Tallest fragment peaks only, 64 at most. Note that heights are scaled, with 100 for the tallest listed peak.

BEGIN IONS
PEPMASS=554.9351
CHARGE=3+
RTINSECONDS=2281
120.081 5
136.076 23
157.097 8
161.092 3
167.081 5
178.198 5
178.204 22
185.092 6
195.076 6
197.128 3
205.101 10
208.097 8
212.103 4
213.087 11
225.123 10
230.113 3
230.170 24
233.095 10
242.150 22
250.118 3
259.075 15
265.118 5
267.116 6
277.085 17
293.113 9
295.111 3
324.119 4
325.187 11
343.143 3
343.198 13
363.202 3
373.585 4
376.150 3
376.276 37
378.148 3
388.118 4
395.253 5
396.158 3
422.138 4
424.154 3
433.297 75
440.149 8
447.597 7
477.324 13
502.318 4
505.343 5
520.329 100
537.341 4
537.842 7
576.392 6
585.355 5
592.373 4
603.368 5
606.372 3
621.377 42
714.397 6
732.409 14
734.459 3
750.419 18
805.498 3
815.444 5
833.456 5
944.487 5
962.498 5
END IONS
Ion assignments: Y immonium at 136.076; int(QT-H2O) at 212.103; b2-NH3 at 225.123; int(QT) at 230.113; whole tag at 230.170; b2 at 242.150; int(YE-CO) at 265.118; int(YE) at 293.113; b3-H2O at 325.187; b3 at 343.198; y1 at 376.276; int(M[+15.9949]YE-H2O) at 422.138; int(YEM) at 424.154; y2 at 433.297; int(M[+15.9949]YE) at 440.149; y3-H2O at 502.318; y3 at 520.329; y4-H2O at 603.368; y4 at 621.377; y5-H2O at 732.409; y5 at 750.419
Likeliest peptide: LQTM[+15.9949]YEMETSGK[+229.1629] - toss-up, 55%; else LQTMYEM[+15.9949]ETSGK[+229.1629] - toss-up, 40%
Protein: Mitochondrial ornithine transporter 1 (Slc25a15, Q9WVD5) | Residues: 134-145 | Precursor neutral mass: 1661.783 Da

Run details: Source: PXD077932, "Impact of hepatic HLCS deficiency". The analysed material came from Mus musculus. Sample conditions: run type: fraction series; material: liver; genotype: Hlcs floxed; time: 24 h fasted; tmt mix: eGFP-injected control and iCre-injected Hlcs liver knockout; fraction: 10. Protein digestion was performed with trypsin. Instrument: Orbitrap Fusion Lumos, HCD.